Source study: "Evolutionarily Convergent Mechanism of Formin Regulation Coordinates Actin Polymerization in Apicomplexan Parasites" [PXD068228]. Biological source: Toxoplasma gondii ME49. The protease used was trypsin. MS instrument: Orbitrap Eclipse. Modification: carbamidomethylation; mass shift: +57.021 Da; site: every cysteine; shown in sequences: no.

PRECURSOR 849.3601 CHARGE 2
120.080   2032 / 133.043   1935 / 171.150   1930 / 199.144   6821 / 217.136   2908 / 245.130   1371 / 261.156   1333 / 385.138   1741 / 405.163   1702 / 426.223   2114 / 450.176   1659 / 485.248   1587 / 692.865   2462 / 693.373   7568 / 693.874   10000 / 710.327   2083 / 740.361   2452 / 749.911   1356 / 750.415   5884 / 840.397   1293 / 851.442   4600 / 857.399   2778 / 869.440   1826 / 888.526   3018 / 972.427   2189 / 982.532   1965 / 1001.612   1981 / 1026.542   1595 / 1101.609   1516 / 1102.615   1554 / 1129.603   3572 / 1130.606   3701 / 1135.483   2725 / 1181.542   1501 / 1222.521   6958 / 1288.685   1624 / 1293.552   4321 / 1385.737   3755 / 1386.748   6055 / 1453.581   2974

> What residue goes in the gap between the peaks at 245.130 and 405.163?
Measured gap 160.033 versus residue mass 160.031: a match to cysteine (C) with carbamidomethylation.

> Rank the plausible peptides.
MLCASYDFFLCDR
Match confidence: very strong

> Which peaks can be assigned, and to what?
450.176 = y(3) | 710.327 = y(5) | 857.399 = y(6) | 972.427 = y(7) | 1135.483 = y(8) | 1222.521 = y(9) | 1293.552 = y(10) | 1453.581 = y(11) | 245.130 = b(2) | 405.163 = b(3) | 217.136 = a(2) | 120.080 = Imm-F | 133.043 = Imm-C(cam)